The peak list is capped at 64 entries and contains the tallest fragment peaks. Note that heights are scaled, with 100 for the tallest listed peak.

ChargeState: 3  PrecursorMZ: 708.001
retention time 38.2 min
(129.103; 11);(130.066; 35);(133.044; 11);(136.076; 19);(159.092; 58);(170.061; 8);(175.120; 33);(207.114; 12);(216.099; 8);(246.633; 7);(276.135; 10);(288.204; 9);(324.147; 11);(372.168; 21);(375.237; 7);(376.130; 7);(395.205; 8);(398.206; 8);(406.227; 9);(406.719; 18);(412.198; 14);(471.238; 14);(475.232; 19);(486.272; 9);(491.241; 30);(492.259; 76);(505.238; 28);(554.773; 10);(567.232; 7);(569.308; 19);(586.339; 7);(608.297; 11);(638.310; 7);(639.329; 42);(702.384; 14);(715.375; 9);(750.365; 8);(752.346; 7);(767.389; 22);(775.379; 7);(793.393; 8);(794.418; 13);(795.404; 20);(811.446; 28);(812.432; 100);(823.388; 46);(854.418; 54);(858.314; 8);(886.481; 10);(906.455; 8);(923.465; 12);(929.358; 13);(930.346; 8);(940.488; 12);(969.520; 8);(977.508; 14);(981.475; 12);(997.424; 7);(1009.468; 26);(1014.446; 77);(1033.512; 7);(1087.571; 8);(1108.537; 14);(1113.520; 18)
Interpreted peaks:
m/z 175.12: y1 +R
m/z 395.21: y3 +GY
m/z 492.26: y4 +P
m/z 246.63: y4²⁺
m/z 639.33: y5 +F
m/z 767.39: y6 +Q
m/z 854.42: y7 +S
m/z 1014.45: y8 +C[+57.0215]
m/z 1113.52: y9 +V
m/z 372.17: b3 +SFH
m/z 471.24: b4 +V
m/z 608.30: b5 +H
m/z 752.35: b7 +SG
m/z 823.39: b8 +A
m/z 412.20: b8²⁺
m/z 1009.47: b9 +W
m/z 505.24: b9²⁺
m/z 1108.54: b10 +V
m/z 554.77: b10²⁺
m/z 475.23: y4-NH3
m/z 750.37: y6-NH3
m/z 997.42: y8-NH3
m/z 207.11: a2
m/z 981.48: a9
m/z 216.10: SQ internal
m/z 276.14: QF internal
m/z 376.13: C[+57.0215]SQ internal
m/z 133.04: imm. C(cam)
m/z 136.08: imm. Y
m/z 159.09: imm. W
Candidates: {"SFHVHSGAWVC[+57.0215]SQFPGYR": "almost certain, 99%"}
PTMs: carbamidomethylation on C11 | Formula: C97H132N28O25S | Calculated monoisotopic mass: 2120.9639 Da | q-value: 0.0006 | Taxon: Homo sapiens | Measured neutral mass: 2120.981 Da | Peptide ends: one end was not made by the enzyme | Stretches of unproven order: S1-H3, S6-G7, G16-Y17

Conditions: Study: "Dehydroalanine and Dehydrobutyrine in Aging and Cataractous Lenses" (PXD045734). This sample is of Homo sapiens origin. Experimental condition: material: lens fiber cells; extract: urea-insoluble fraction; lens region: inner nucleus. Protease: trypsin. The instrument was Q Exactive, and the fragmentation method was HCD.